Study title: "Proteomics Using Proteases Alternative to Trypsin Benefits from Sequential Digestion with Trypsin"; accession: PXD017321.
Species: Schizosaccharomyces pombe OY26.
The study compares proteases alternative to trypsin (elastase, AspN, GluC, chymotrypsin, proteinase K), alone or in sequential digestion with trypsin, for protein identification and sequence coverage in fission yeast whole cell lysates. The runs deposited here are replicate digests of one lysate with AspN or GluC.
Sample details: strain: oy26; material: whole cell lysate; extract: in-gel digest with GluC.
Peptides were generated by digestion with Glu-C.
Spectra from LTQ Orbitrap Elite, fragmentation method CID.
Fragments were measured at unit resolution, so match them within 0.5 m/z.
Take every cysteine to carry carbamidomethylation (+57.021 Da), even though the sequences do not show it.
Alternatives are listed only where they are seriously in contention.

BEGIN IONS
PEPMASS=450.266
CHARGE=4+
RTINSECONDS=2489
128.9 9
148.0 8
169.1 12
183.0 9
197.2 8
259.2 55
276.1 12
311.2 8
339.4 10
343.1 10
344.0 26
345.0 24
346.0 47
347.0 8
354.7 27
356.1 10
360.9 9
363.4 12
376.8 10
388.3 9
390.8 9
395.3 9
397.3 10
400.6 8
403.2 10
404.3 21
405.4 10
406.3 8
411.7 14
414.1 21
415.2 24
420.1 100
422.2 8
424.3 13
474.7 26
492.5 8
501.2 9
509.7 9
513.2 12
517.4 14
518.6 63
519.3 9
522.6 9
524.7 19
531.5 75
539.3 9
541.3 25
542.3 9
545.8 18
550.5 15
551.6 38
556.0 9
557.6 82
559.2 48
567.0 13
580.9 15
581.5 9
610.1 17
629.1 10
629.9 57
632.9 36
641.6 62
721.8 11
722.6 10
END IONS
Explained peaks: {"148.0": "y1+ +E", "276.1": "y2+ +K", "404.3": "y3+ +K", "517.4": "y4+ +L", "474.7": "y8++", "531.5": "y9++ +L", "580.9": "y10++ +V", "420.1": "y11+++ +P", "721.8": "y13++ +GK", "557.6": "y15+++ +VQ", "356.1": "b3+ +KVQ", "541.3": "b5+ +GK", "641.6": "b12++", "259.2": "y4++ or y2-NH3+", "542.3": "b5+ 13C"}
Candidate: KVQGKPVLTTNDLKKE
Confidence: 0.99
Modified residues: none
Elemental formula: C79H140N22O25
Monoisotopic mass: 1797.0360 Da
Protein match: DNA-directed RNA polymerase I subunit rpa34 (rpa34, Q9USZ4)
Location: 57-72
Observed mass: 1797.035 Da
Order not fixed by the main ion series: V2-Q3, G4-K5, T9-D12